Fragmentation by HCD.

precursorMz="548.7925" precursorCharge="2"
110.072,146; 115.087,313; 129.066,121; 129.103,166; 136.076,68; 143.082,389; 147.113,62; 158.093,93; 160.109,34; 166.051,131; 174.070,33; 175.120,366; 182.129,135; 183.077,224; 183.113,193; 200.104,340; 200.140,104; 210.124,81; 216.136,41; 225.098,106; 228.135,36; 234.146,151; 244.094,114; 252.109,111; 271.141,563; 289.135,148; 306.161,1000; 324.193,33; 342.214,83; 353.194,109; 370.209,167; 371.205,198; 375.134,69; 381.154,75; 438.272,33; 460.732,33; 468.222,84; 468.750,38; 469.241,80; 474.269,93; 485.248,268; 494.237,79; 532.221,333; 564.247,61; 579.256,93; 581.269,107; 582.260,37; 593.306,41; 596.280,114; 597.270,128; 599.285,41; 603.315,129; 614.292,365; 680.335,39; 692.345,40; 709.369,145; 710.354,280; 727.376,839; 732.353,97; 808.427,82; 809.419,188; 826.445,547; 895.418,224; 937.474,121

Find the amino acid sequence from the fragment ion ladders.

Precursor neutral mass is 1095.570 Da (m/z 548.7925, charge state 2+).

y ions in order from the C-terminus, measured from water plus a proton (19.018):
y1 147.113: +128.095 = K
y2 234.146: +87.033 = S
y3 371.205: +137.059 = H
y4 485.248: +114.043 = N
y5 614.292: +129.044 = E
y6 727.376: +113.084 = L/I
y7 826.445: +99.069 = V
Gap from the last y ion to MH+: 270.13 = a mass that would fit N + R

b series from the N-terminal end, starting value H+ (1.007):
b2 143.082: +142.075 = a mass that would fit A + A
b3 271.141: +128.059 = Q
b4 370.209: +99.068 = V

The steps fix <gap 142.075>QVLENHSK, where a mass stands for residues that they leave open. Read L as L or I.

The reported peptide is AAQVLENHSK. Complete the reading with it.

The gap of 142.075 is AA, calculated 142.074.
Peptide mass: 1095.567 Da (calculated).

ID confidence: 0.99
Peak labels: imm. H at 110.072 | a2 at 115.087 | y1-H2O at 129.103 | b2 at 143.082 | y1 at 147.113 | internal AQ at 200.104 | internal QV-CO at 200.140 | y2-H2O at 216.136 | internal HS at 225.098 | internal QV at 228.135 | y2 at 234.146 | internal EN at 244.094 | internal NH at 252.109 | b3 at 271.141 | a4 at 342.214 | y3-H2O at 353.194 | b4 at 370.209 | y3 at 371.205 | internal ENH at 381.154 | y4-NH3 at 468.222 | y8-H2O++ at 468.750 | y8-NH3++ at 469.241 | y4 at 485.248 | internal LENH at 494.237 | y5-H2O at 596.280 | y5-NH3 at 597.270 | y5 at 614.292 | y6-H2O at 709.369 | y6-NH3 at 710.354 | y6 at 727.376 | y7-H2O at 808.427 | y7-NH3 at 809.419 | y7 at 826.445 | y8-NH3 at 937.474